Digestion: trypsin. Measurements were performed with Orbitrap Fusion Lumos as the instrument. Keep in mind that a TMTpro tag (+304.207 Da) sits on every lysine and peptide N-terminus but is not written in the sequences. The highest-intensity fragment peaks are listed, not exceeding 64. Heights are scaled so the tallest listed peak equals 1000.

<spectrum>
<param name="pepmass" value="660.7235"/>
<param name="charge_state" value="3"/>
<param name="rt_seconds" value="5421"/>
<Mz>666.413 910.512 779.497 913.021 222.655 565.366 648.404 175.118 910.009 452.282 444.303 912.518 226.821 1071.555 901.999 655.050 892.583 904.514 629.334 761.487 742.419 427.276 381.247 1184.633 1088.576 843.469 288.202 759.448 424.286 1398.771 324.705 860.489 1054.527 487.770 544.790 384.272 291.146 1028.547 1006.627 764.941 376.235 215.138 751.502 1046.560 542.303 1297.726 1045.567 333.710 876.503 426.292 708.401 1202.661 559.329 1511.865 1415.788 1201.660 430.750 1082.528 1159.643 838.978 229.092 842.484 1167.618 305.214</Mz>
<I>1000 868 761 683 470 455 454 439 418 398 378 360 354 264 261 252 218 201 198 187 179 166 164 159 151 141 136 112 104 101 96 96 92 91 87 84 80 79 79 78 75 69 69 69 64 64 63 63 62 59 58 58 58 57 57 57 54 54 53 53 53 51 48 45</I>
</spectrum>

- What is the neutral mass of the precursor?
  A neutral mass of 1979.149 Da follows from (m/z − 1.00728) × 3.

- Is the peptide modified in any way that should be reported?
  Modifications to report: none.

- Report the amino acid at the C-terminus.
  Arginine, R.

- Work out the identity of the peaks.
  175.118: y1+ +R, 444.303: y3+ +IR, 222.655: y3++, 559.329: y4+ +D, 759.448: y6+ +LS, 860.489: y7+ +T, 430.750: y7++, 487.770: y8++ +N, 1088.576: y9+ +N, 544.790: y9++, 1201.660: y10+ +I, 1415.788: y12+ +TI, 708.401: y12++, 764.941: y13++ +I, 452.282: b1+ +F, 565.366: b2+ +I, 666.413: b3+ +T, 779.497: b4+ +I, 892.583: b5+ +I, 1006.627: b6+ +N, 426.292: y3-H2O+, 427.276: y3-NH3+, 542.303: y4-NH3+, 629.334: y5-NH3+, 742.419: y6-NH3+, 842.484: y7-H2O+, 843.469: y7-NH3+, 1071.555: y9-NH3+, 1184.633: y10-NH3+, 1297.726: y11-NH3+, 1398.771: y12-NH3+, 648.404: b3-H2O+, 761.487: b4-H2O+, 424.286: a1+, 751.502: a4+, 655.050: precursor-NH3+++, 215.138: internal IT, 229.092: internal NN, 305.214: intact tag, 1202.661: y10+ 13C

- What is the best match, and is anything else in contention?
  1. FITIINNTLSDIRR, confident

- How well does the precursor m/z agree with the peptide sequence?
  Calc. m/z 660.7236, error -0.1 ppm.